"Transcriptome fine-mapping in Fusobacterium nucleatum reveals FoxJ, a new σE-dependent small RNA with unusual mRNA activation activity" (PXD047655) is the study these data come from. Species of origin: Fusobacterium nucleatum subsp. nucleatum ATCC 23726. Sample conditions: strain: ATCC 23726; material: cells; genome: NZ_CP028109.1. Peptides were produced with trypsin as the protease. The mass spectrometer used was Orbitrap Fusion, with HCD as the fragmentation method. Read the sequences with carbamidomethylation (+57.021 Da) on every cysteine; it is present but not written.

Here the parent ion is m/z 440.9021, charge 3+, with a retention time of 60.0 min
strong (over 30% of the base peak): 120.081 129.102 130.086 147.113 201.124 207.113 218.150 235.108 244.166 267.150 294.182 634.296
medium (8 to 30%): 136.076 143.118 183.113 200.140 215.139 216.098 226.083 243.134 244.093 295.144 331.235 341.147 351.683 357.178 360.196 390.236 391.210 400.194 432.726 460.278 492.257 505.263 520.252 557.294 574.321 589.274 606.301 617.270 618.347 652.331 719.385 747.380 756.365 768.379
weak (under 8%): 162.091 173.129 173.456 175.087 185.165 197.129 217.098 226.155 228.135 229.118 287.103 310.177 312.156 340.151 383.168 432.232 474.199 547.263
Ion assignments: [(147.11, "y1 +K"), (218.15, "y2 +A"), (331.24, "y3 +I"), (460.28, "y4 +E"), (574.32, "y5 +N"), (235.11, "b2 +SF"), (391.21, "b3 +R"), (520.25, "b4 +E"), (634.30, "b5 +N"), (747.38, "b6 +L"), (129.10, "y1-18"), (130.09, "y1-17"), (200.14, "y2-18"), (201.12, "y2-17"), (557.29, "y5-17"), (217.10, "b2-18"), (617.27, "b5-17"), (207.11, "a2"), (492.26, "a4"), (606.30, "a5"), (719.39, "a6"), (215.14, "int(EI-28)"), (216.10, "int(EN-28)"), (226.08, "int(EN-18)"), (228.14, "int(NL)"), (243.13, "int(EI)"), (244.09, "int(EN)"), (357.18, "int(ENL)"), (400.19, "int(REN)"), (547.26, "int(FREN)"), (120.08, "imm(F)")]
ID: SFRENLNEIAK (confidence 99%)
Mods: none
Calculated monoisotopic mass: 1319.6834 Da
Mass error: +0.8 ppm
Intensity explained: 68%
Backbone bonds with an ion: 9 of 10
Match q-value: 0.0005
Protein's organism: Fusobacterium nucleatum